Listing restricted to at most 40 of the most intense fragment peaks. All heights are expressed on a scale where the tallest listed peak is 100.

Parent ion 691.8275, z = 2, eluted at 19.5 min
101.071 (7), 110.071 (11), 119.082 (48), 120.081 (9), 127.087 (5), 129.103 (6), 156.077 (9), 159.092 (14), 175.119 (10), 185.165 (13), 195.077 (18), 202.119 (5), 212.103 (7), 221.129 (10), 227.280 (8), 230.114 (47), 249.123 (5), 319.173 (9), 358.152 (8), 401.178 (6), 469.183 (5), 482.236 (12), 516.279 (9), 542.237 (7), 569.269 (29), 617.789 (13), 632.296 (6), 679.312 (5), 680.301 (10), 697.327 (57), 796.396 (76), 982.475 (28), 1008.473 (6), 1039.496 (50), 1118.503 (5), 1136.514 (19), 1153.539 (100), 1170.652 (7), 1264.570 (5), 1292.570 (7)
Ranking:
  TQNGWVQSYGSR - secure, 99%
Elemental formula: C59H87N19O20 | Theoretical neutral mass: 1381.6375 Da | Error: +2.1 ppm | Intensity explained: 72% | Cleavages seen: 9 of 11
Matched peaks: Q immonium = 101.07; W immonium = 159.09; y1+ = 175.12; a2+ = 202.12; b2-H2O+ = 212.10; b2+ = 230.11; y3+ = 319.17; internal NGW = 358.15; b4+ = 401.18; y4+ = 482.24; y5+ = 569.27; y11-H2O++ = 632.30; y6-H2O+ = 679.31; y6-NH3+ = 680.30; y6+ = 697.33; y7+ = 796.40; y8+ = 982.48; y9+ = 1039.50; y10-NH3+ = 1136.51; y10+ = 1153.54; y11-NH3+ = 1264.57

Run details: Digest: trypsin. Fragmentation | HCD.